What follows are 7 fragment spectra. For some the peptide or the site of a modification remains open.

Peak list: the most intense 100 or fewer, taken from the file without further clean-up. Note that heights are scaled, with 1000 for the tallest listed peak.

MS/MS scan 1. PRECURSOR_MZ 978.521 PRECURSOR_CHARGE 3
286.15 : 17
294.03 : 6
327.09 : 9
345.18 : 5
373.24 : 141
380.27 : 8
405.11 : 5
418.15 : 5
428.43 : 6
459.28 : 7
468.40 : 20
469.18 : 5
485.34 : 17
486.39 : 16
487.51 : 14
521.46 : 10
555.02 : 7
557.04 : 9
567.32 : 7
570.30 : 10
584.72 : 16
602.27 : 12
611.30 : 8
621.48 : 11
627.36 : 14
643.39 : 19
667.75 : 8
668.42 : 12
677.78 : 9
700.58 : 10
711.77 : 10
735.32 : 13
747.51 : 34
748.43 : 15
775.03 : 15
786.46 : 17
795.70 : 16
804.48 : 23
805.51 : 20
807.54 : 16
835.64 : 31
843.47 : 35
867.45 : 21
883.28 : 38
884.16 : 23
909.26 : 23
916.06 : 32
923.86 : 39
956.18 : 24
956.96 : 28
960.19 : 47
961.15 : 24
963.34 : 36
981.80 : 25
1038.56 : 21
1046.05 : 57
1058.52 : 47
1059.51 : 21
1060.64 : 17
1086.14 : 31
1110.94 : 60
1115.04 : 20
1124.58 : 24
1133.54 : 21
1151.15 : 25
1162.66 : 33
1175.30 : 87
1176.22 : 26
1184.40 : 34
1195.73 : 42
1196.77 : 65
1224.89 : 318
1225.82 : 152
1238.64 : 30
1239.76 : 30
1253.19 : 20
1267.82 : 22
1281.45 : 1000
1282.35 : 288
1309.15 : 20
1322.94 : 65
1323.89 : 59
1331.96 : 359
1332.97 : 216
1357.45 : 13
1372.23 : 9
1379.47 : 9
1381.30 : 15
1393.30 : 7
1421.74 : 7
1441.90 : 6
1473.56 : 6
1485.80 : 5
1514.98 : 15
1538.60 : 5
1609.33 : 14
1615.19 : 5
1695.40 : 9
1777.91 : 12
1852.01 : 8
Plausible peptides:
  VLETPQEIH[Carbamidomethyl]TVSSEAVSLLEEVITPR | outside chance, 15%
  [Carbamidomethyl]-VLETPQEIHTVSSEAVSLLEEVITPR | outside chance, 10%
  VLETPQEIHTVSSE[Carbamidomethyl]AVSLLEEVITPR | outside chance, 5%
  VLETPQE[Carbamidomethyl]IHTVSSEAVSLLEEVITPR | outside chance, 5%
Same sequence; the site is what is uncertain.
Assigned peaks (top candidate):
| m/z | ion |
|---|---|
| 373.24 | y3 |
| 843.47 | y7 |
| 1133.54 | y20++ |
| 804.48 | b14++ |
| 1046.05 | b19++ |
| 1175.30 | b21++ |
| 1224.89 | b22++ |
| 1281.45 | b23++ |
| 1331.96 | b24++ |
| 468.40 | y4-H2O |
| 1238.64 | y11-NH3 |
| 1124.58 | y20-H2O++ |

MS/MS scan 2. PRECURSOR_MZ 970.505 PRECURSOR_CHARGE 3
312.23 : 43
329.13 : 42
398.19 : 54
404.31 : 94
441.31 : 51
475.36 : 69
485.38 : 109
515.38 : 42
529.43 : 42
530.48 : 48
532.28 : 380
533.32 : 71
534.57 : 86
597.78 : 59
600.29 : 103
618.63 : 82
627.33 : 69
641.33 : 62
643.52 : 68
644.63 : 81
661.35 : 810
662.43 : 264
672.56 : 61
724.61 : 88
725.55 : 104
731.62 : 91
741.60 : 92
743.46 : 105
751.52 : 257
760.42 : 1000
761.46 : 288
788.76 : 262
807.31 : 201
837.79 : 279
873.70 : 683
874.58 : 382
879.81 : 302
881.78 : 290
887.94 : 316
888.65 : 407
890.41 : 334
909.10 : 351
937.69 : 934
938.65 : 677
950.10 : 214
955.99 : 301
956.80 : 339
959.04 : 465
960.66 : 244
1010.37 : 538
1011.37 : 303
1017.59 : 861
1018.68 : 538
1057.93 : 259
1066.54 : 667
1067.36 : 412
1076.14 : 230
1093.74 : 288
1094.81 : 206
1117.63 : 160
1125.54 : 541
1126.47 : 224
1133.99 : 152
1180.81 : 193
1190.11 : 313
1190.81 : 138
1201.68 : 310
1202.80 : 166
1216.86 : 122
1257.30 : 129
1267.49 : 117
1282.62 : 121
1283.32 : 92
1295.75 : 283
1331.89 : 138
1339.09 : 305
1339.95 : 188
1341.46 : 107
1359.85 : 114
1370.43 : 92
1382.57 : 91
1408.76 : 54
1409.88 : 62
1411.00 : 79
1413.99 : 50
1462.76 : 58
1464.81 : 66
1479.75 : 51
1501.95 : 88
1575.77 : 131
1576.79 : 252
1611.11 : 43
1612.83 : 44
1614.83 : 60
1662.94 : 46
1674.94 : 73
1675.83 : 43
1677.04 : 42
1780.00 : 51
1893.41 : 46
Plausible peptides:
  TEPTAQQNLALQLAEK[Carbamyl]LGSLVENNER | uncertain, 40%
Assigned peaks:
| m/z | ion |
|---|---|
| 532.28 | y4 |
| 661.35 | y5 |
| 760.42 | y6 |
| 960.66 | y8 |
| 1017.59 | y9 |
| 1501.95 | y13 |
| 751.52 | y13++ |
| 1614.83 | y14 |
| 1295.75 | b12 |
| 1408.76 | b13 |
| 1479.75 | b14 |
| 1780.00 | b16 |
| 890.41 | b16++ |
| 1125.54 | b21++ |
| 1190.11 | b22++ |
| 1462.76 | b14-NH3 |
| 731.62 | b14-H2O++ |
| 1180.81 | b22-H2O++ |
| 533.32 | y4 isotope |
| 662.43 | y5 isotope |
| 761.46 | y6 isotope |
| 1018.68 | y9 isotope |

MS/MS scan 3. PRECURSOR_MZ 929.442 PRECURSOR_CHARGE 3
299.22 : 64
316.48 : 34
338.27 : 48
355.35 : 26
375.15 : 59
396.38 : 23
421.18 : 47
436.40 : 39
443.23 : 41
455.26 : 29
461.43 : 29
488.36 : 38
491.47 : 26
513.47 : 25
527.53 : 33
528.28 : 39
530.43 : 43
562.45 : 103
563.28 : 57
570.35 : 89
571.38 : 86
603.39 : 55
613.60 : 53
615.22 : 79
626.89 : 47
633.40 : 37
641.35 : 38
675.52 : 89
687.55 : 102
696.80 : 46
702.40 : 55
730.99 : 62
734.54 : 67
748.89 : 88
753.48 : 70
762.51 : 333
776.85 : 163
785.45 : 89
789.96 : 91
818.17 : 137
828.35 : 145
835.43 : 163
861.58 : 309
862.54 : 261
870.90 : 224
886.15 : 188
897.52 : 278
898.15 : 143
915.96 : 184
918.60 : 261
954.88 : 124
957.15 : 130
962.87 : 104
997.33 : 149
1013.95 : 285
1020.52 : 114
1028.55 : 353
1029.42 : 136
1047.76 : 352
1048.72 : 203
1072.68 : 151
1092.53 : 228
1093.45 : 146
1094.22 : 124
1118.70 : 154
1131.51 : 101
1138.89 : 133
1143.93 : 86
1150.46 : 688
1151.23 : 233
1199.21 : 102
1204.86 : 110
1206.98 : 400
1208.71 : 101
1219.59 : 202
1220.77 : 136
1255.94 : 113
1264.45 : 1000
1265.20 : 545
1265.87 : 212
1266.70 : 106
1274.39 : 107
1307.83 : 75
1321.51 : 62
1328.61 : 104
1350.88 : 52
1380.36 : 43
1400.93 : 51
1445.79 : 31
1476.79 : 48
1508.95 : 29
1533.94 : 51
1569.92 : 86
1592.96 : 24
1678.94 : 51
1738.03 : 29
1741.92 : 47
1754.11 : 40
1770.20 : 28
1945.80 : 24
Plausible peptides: no confident match

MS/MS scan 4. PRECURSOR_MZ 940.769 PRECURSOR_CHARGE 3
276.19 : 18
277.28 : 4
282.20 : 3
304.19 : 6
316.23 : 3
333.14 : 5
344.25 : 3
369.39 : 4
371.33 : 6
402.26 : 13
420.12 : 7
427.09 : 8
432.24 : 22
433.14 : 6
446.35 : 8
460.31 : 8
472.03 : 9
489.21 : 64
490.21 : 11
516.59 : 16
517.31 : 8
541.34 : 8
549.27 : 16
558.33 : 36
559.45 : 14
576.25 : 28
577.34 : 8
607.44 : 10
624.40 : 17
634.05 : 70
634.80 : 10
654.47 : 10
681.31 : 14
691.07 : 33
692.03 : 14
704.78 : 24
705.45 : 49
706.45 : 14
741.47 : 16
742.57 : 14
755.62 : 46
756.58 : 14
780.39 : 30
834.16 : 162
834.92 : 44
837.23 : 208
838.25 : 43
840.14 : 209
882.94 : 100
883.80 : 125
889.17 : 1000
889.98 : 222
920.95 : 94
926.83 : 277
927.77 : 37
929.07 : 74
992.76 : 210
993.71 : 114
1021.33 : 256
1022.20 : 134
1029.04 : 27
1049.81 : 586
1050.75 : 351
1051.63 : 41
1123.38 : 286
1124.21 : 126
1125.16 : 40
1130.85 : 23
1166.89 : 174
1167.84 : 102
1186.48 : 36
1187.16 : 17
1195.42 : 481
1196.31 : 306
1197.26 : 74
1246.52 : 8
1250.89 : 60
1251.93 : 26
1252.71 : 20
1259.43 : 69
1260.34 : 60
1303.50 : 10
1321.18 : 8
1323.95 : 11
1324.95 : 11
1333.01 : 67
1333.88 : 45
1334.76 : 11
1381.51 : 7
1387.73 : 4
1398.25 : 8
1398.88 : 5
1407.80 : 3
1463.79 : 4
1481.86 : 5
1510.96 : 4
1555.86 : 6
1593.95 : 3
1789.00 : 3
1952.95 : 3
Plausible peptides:
  [Carbamyl]-IFQGSFGGPTLYENPHYQSPNMHR | probable, 85%
Assigned peaks:
| m/z | ion |
|---|---|
| 634.05 | y10++ |
| 691.07 | y11++ |
| 755.62 | y12++ |
| 992.76 | y16++ |
| 1021.33 | y17++ |
| 1049.81 | y18++ |
| 1166.89 | y20++ |
| 1195.42 | y21++ |
| 1259.43 | y22++ |
| 840.14 | y22+++ |
| 1333.01 | y23++ |
| 889.17 | y23+++ |
| 432.24 | b3 |
| 489.21 | b4 |
| 576.25 | b5 |
| 780.39 | b7 |
| 705.45 | b6-H2O |
| 834.16 | y22-H2O+++ or y22-NH3+++ |
| 837.23 | y13++ or b8 |
| 882.94 | b23+++ or y23-H2O+++ |
| 1123.38 | y19++ or b20-H2O++ |
| 433.14 | b3 isotope |
| 490.21 | b4 isotope |
| 577.34 | b5 isotope |
| 706.45 | b6-H2O isotope |

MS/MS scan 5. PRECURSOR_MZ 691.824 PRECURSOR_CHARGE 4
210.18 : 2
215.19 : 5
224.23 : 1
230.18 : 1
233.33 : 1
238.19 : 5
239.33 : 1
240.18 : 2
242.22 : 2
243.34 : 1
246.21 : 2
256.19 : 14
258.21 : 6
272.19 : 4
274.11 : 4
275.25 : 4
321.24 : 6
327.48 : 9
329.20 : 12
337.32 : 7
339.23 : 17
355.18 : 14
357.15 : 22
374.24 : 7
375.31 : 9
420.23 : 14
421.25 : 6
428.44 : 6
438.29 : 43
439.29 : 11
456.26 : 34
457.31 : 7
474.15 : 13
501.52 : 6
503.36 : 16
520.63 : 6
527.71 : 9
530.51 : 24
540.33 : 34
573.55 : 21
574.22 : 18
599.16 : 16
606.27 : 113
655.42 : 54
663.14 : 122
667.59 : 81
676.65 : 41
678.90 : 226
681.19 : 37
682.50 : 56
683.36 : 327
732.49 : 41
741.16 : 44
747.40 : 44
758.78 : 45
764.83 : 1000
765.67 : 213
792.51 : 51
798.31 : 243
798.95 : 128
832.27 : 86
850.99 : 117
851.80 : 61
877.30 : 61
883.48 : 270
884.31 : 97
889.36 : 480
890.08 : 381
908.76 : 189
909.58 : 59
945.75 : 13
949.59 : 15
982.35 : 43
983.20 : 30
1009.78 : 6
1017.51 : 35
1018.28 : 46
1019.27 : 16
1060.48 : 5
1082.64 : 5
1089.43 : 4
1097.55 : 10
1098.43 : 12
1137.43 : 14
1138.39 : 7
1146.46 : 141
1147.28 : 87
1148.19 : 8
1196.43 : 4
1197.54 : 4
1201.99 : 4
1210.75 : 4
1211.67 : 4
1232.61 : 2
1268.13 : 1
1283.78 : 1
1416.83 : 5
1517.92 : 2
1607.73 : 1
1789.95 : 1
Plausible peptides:
  VN[Deamidated]GTTPC[Carbamidomethyl]AFPTHYEEALKDEEKAGV | probable, 90%
Assigned peaks:
| m/z | ion |
|---|---|
| 747.40 | y7 |
| 438.29 | y8++ |
| 530.51 | y10++ |
| 741.16 | y13++ |
| 908.76 | y16++ |
| 606.27 | y16+++ |
| 982.35 | y17++ |
| 1017.51 | y18++ |
| 678.90 | y18+++ |
| 1146.46 | y20++ |
| 764.83 | y20+++ |
| 798.31 | y21+++ |
| 357.15 | y4-NH3 |
| 456.26 | b5-H2O |
| 850.99 | y23+++ or y15-H2O++ |
| 889.36 | b16++ or y24+++ |
| 457.31 | b5-H2O isotope |

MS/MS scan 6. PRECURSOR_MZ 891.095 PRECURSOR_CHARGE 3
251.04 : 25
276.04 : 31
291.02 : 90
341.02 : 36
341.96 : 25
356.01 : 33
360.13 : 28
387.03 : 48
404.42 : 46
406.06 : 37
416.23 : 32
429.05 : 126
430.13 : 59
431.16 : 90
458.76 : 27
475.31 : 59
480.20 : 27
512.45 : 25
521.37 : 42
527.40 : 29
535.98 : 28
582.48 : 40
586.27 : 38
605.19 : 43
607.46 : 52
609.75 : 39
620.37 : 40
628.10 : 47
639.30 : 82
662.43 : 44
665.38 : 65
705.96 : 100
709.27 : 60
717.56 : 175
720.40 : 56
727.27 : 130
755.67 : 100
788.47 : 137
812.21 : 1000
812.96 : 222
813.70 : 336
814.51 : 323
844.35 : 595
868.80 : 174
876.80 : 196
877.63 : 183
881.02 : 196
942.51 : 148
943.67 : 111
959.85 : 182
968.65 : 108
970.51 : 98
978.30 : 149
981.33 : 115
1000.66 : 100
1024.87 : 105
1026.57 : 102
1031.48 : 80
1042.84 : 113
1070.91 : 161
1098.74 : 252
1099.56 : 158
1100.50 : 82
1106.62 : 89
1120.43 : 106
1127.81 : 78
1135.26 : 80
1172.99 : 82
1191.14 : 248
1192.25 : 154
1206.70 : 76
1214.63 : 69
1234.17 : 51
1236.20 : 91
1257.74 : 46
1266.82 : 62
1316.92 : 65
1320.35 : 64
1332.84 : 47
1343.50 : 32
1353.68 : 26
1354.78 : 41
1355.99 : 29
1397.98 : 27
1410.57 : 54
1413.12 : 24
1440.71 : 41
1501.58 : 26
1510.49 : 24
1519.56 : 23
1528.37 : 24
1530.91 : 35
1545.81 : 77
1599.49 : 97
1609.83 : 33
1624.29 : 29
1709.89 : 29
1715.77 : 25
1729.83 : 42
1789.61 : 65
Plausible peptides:
  TGYAFVDC[Carbamidomethyl]PDESWALK[Carbamyl]AIEALSGK | probable, 90%
Assigned peaks:
| m/z | ion |
|---|---|
| 404.42 | y4 |
| 475.31 | y5 |
| 717.56 | y7 |
| 788.47 | y8 |
| 709.27 | y13++ |
| 1545.81 | y14 |
| 639.30 | b6 |
| 942.51 | b16++ |
| 978.30 | b17++ |
| 1191.14 | b21++ |
| 959.85 | y17++ or y9 |

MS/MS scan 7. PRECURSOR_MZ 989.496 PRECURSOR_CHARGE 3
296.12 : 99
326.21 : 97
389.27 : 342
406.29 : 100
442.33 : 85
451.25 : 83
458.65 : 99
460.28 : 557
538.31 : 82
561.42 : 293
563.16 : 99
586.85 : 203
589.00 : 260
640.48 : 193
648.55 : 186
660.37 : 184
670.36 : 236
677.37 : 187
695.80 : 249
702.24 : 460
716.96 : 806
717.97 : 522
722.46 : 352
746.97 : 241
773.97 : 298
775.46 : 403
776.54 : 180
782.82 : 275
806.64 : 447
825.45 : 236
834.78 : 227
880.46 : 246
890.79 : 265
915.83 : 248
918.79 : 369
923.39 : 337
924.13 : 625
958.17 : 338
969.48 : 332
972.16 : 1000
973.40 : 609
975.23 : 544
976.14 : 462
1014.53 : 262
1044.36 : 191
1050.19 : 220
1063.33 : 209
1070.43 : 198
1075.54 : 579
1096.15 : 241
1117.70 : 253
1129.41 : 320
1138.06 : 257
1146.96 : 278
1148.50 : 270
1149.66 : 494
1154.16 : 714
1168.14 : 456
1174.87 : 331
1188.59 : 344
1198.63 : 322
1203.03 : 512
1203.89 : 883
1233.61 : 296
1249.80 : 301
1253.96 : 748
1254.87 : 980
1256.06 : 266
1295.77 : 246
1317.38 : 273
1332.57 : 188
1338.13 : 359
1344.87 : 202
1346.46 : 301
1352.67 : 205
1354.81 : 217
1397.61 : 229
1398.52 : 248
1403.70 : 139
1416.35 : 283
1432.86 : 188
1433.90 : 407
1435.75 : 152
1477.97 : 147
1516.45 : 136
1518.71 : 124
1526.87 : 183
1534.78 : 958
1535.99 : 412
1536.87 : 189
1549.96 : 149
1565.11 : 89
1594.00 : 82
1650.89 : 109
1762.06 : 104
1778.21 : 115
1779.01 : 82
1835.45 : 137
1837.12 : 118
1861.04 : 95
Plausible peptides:
  C[Carbamidomethyl]SVLPLSQNQEFMPFVK[Carbamyl]ELSEALTR | uncertain, 40%
Assigned peaks:
| m/z | ion |
|---|---|
| 389.27 | y3 |
| 918.79 | y8 |
| 1188.59 | y10 |
| 1432.86 | y12 |
| 716.96 | y12++ |
| 782.82 | y13++ |
| 670.36 | b6 |
| 702.24 | b12++ |
| 1534.78 | b13 |
| 1346.46 | b23++ |
| 442.33 | y4-H2O or b4-H2O |
| 460.28 | y4 or b4 |
| 1253.96 | b21++ or y21++ |
| 1403.70 | b12 or y24++ |

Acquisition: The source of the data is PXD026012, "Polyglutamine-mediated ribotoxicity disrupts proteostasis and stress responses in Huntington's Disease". Species listed for the study: Homo sapiens and Mus musculus. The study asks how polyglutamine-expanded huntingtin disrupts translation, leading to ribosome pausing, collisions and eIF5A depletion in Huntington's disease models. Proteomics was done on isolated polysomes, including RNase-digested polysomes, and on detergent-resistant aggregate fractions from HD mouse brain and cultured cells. Proteolysis: trypsin. Fragment masses are of low resolution, good to about 0.5 m/z.